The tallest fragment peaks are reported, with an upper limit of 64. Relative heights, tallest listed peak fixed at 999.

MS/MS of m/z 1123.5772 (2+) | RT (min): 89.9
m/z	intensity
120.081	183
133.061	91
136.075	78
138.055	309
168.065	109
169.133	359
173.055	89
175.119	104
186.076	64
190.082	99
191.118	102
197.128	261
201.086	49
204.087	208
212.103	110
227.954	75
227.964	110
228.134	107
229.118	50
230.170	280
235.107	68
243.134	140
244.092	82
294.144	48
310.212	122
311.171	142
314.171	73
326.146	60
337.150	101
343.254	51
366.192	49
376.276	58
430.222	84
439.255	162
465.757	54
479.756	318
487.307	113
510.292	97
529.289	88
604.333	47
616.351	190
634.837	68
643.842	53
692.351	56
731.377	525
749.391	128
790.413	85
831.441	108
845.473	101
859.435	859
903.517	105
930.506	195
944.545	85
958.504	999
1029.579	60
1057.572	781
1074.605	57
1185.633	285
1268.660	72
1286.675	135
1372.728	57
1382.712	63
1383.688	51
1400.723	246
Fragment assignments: 133.061 = y1 +N; 190.082 = y2 +G; 337.150 = y3 +F; 487.307 = b3 +(tmt)-GSL; 616.351 = b4 +E; 731.377 = b5 +D; 859.435 = b6 +Q; 958.504 = b7 +V; 1057.572 = b8 +V; 1185.633 = b9 +Q; 1286.675 = b10 +T; 1400.723 = b11 +N; 173.055 = y2-NH3; 1268.660 = b10-H2O; 1382.712 = b11-H2O; 1383.688 = b11-NH3; 831.441 = a6; 930.506 = a7; 1029.579 = a8; 1372.728 = a11; 169.133 = PV-CO internal; 197.128 = PV internal; 201.086 = EA internal; 212.103 = NP internal; 228.134 = QV internal; 243.134 = LE internal; 244.092 = DQ internal; 310.212 = PVL internal; 311.171 = NPV internal; 314.171 = LEA internal; 439.255 = PVLE internal; 510.292 = PVLEA internal; 120.081 = Imm-F; 230.170 = whole tag
First choice: (tmt)-GSLEDQVVQTNPVLEAFGN, 0.99
Chemical formula: C95[13C]4H157N24[15N]O34
Calculated monoisotopic mass: 2245.1429 Da
Mass error: -1.4 ppm
Explained intensity: 72%
Bonds covered: 12 of 18
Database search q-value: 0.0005
Precursor neutral mass: 2245.140 Da
Termini: one end was not made by the enzyme
Order not shown by the fragments: G1-L3, P12-A16

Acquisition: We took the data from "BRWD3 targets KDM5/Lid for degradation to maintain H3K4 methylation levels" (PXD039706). Species: Drosophila melanogaster. The sample: material: embryos; time: 18-24 h after egg laying; extract: anti-HA immunoprecipitation; mixed conditions: BRWD3-HA IP and Oregon-R control IP, 3 replicates each. Peptides were generated by digestion with trypsin. MS/MS on Orbitrap Fusion, fragmentation by HCD.